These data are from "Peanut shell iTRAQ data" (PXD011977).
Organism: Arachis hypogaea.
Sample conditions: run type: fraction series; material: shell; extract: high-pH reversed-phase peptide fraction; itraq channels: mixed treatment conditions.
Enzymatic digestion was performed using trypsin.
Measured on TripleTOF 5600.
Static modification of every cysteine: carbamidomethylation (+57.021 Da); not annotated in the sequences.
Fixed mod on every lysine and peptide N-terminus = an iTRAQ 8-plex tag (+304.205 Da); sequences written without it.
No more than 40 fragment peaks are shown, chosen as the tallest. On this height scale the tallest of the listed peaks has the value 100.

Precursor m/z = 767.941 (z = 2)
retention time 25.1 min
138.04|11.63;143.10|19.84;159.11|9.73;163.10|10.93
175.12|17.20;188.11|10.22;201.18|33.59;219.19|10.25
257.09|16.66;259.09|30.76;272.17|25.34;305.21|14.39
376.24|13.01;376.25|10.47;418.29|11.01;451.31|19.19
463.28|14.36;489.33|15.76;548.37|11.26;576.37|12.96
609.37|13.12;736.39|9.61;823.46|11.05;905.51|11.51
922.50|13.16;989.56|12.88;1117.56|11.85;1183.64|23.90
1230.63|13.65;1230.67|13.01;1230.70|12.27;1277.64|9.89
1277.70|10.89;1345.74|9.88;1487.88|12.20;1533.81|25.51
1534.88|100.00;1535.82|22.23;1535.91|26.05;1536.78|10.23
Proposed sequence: LQNYVVIEPR
Probability correct: 90%
Stretches of unproven order: N3-Y4, V5-E8
Peaks accounted for: y1 = 175.12, y2 = 272.17, y8 = 989.56, b1 = 418.29, b4 = 823.46, b5-NH3 = 905.51, precursor = 1534.88, cleaved tag = 305.21